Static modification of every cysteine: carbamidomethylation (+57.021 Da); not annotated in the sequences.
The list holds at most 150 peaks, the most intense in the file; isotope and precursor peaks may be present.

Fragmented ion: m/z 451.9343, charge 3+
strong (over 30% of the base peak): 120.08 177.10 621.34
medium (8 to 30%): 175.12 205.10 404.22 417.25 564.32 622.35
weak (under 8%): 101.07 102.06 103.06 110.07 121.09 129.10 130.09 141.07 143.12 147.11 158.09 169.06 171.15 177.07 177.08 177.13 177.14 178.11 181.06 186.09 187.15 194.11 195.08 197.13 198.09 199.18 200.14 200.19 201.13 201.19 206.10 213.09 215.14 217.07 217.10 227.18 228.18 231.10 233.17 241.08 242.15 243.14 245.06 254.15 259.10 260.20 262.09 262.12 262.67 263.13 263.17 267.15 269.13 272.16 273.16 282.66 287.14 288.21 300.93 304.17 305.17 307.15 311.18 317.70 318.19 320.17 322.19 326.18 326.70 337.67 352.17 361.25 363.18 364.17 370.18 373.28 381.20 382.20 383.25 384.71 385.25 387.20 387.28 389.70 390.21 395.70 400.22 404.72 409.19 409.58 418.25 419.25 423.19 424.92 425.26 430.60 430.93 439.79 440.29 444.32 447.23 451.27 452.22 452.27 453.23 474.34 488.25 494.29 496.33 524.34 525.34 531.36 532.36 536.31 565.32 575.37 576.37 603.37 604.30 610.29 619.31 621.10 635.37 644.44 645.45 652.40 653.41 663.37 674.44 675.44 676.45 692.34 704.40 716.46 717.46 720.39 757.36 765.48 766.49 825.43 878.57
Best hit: M[+15.9949]NTLLLQHVIR
Assignment confidence: fairly confident
PTMs: oxidation on M1
Calculated mass: 1352.7598 Da
Error: +15.7 ppm
Cleavages seen: 9 of 10
Source protein: 1-propanol dehydrogenase PduQ (RAK27_04030, A0AAW9JT90)
Residues: 262-272
Precursor neutral mass: 1352.781 Da
Labelled peaks:
175.12  y1
524.34  y4
439.79  y7++
652.40  y5
387.28  y3
765.48  y6
318.19  y5-NH3++
383.25  y6++
110.07  imm H
288.21  y2
262.67  y4++
101.07  imm Q
635.37  y5-NH3
878.57  y7
262.09  b2
525.34  y4 M+1
158.09  y1-NH3
496.33  y8++
440.29  y7++ M+1
766.49  y6 M+1
198.09  b2-CH4SO
653.41  y5 M+1
326.70  y5++
245.06  b2-NH3
430.60  precursor-CH4SO+++
430.93  precursor-CH4SO+++ M+1
263.17  y4++ M+1

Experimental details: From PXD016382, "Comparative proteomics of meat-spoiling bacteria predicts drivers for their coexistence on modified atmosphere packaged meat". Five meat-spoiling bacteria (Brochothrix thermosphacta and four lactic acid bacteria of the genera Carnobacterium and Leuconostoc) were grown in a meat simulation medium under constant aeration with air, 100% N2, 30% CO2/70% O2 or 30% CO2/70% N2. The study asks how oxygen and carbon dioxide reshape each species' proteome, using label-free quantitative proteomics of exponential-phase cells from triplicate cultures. Experimental condition: material: bacterial cells; medium: meat simulation medium; time: exponential growth phase. Enzymatic digestion was performed using trypsin. Mass spectrometer: Q Exactive HF-X. Fragmentation method: HCD.